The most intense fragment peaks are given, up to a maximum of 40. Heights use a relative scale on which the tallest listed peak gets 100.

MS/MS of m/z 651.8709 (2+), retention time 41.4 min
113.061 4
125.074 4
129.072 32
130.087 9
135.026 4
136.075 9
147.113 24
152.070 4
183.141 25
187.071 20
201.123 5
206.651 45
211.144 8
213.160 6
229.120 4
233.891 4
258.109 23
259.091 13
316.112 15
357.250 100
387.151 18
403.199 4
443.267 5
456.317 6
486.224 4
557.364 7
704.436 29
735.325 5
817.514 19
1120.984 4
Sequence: AGEEVIFTVPIK
Confidence: confident
Calculated mass: 1301.7231 Da
Error: +3.2 ppm
Matched intensity: 67%
Backbone bonds with an ion: 8 of 11
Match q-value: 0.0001
Species: Pyrococcus furiosus
Measured neutral mass: 1301.727 Da
Order not shown by the fragments: A1-E3, P10-I11
Peak identities: y1-NH3 (130.087) | y1 (147.113) | int(GE) (187.071) | int(TV) (201.123) | int(PI) (211.144) | int(VI) (213.160) | int(EV) (229.120) | b3 (258.109) | int(EE) (259.091) | int(GEE) (316.112) | y3 (357.250) | b4 (387.151) | y4 (456.317) | b5 (486.224) | y5 (557.364) | y6 (704.436) | y7 (817.514)

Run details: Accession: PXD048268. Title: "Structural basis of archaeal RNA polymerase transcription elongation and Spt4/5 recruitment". The sample was obtained from Pyrococcus furiosus. Experimental condition: material: His-tag affinity eluate from cell lysate; genotype: His-tagged rpoD (RNA polymerase subunit D); treatment: pulldown bait: His-tagged RNA polymerase; time: 12 hours growth; medium: half-strength SME with yeast extract, peptone, pyruvate; setting: 95 °C, anaerobic. Peptides were produced with trypsin as the protease. Run on Q Exactive HF.